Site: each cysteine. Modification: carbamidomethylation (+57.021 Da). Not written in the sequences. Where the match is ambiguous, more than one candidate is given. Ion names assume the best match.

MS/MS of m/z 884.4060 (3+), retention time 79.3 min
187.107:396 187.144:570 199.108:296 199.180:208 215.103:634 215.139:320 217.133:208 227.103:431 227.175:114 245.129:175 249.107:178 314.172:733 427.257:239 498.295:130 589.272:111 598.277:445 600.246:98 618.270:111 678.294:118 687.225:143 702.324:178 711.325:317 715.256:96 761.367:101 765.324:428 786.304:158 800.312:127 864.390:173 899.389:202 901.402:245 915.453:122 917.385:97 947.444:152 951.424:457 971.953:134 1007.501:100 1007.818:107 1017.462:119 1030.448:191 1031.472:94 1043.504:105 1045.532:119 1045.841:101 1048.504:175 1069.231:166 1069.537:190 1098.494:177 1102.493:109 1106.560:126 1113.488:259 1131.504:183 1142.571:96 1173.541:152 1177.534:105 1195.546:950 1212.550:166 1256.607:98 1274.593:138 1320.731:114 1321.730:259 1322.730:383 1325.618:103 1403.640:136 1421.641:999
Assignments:
- a2+, 187.107
- int PE-CO, 199.108
- b2+, 215.103
- int PF-CO, 217.133
- int PE, 227.103
- int PF, 245.129
- y2+, 249.107
- b3+, 314.172
- b4+, 427.257
- b5+, 498.295
- y11-H2O++, 589.272
- y11++, 598.277
- y6+, 678.294
- y13-H2O++, 702.324
- y13++, 711.325
- y7+, 765.324
- y8+, 864.390
- b9+, 901.402
- y9+, 951.424
- b10+, 1030.448
- y10+, 1098.494
- b11-H2O+, 1113.488
- b11+, 1131.504
- y11-H2O+, 1177.534
- y11+, 1195.546
- b12-H2O+, 1212.550
- y13-H2O+, 1403.640
- y13+, 1421.641
Candidate peptides:
1) DVVIADCGAETVPEPFSVSKDDATE - 0.99
Modified residues: only the fixed ones | Calculated monoisotopic mass: 2650.1956 Da | Intensity explained: 62% | Cleavages seen: 15 of 24 | Source protein: Peptidyl-prolyl cis-trans isomerase (A0A7M7GIP1) | Taxon: Nasonia vitripennis | Order not fixed by the main ion series: D1-V2, D6-A9, P13-E14, K20-A23, T24-E25

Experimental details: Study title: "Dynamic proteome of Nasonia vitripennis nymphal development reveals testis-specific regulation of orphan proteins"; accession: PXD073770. Species sampled: Nasonia vitripennis. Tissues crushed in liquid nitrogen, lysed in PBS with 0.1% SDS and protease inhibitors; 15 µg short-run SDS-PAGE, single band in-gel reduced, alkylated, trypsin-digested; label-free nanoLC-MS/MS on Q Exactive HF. enzyme=trypsin. Measured on Q Exactive HF.